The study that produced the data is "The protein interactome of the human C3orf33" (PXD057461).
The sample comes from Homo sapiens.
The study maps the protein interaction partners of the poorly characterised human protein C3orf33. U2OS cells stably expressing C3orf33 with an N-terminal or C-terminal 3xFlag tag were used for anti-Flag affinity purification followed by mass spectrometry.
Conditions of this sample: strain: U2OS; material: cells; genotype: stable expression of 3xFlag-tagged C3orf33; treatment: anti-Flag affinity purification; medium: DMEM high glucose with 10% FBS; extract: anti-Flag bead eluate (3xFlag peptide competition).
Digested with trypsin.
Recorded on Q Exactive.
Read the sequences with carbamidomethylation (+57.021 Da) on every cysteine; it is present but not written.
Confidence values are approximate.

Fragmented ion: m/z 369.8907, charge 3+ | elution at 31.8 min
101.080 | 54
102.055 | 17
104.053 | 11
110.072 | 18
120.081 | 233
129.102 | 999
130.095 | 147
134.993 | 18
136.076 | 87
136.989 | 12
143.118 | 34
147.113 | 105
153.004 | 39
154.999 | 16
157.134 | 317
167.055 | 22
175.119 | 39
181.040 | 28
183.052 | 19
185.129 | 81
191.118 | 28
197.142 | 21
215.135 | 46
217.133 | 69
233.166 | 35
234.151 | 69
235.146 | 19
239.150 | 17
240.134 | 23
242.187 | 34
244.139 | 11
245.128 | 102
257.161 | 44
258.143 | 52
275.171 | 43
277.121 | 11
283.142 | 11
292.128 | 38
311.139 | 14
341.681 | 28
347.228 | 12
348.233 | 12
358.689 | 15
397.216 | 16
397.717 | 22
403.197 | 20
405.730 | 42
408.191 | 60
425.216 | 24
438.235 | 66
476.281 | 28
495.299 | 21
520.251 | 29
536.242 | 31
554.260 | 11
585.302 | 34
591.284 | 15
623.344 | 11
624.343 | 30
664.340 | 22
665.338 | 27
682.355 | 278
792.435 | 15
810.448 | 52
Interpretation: LAIKPFYQK, probability 99%
PTMs: none | Chemical formula: C55H86N12O12 | Monoisotopic mass: 1106.6488 Da | Mass error: +1.3 ppm | From protein: PHD and RING finger domain-containing protein 1 (PHRF1, Q9P1Y6) | Location: 1576-1584 | Taxon: Homo sapiens
Fragment ions:
101.080 | 54 [n/a]
102.055 | 17 [n/a]
104.053 | 11 [n/a]
110.072 | 18 [n/a]
120.081 | 233 [imm(F)]
129.102 | 999 [y(1)-H2O]
130.095 | 147 [n/a]
134.993 | 18 [n/a]
136.076 | 87 [imm(Y)]
136.989 | 12 [n/a]
143.118 | 34 [n/a]
147.113 | 105 [y(1)]
153.004 | 39 [n/a]
154.999 | 16 [n/a]
157.134 | 317 [a(2)]
167.055 | 22 [n/a]
175.119 | 39 [n/a]
181.040 | 28 [n/a]
183.052 | 19 [n/a]
185.129 | 81 [b(2)]
191.118 | 28 [n/a]
197.142 | 21 [n/a]
215.135 | 46 [n/a]
217.133 | 69 [n/a]
233.166 | 35 [n/a]
234.151 | 69 [n/a]
235.146 | 19 [n/a]
239.150 | 17 [n/a]
240.134 | 23 [n/a]
242.187 | 34 [n/a]
244.139 | 11 [n/a]
245.128 | 102 [n/a]
257.161 | 44 [y(2)-H2O]
258.143 | 52 [y(2)-NH3]
275.171 | 43 [y(2)]
277.121 | 11 [n/a]
283.142 | 11 [n/a]
292.128 | 38 [n/a]
311.139 | 14 [n/a]
341.681 | 28 [y(5)++]
347.228 | 12 [n/a]
348.233 | 12 [n/a]
358.689 | 15 [n/a]
397.216 | 16 [y(6)-NH3++]
397.717 | 22 [n/a]
403.197 | 20 [n/a]
405.730 | 42 [y(6)++]
408.191 | 60 [int(PFY)]
425.216 | 24 [n/a]
438.235 | 66 [y(3)]
476.281 | 28 [n/a]
495.299 | 21 [n/a]
520.251 | 29 [n/a]
536.242 | 31 [n/a]
554.260 | 11 [n/a]
585.302 | 34 [y(4)]
591.284 | 15 [n/a]
623.344 | 11 [n/a]
624.343 | 30 [n/a]
664.340 | 22 [n/a]
665.338 | 27 [n/a]
682.355 | 278 [y(5)]
792.435 | 15 [n/a]
810.448 | 52 [y(6)]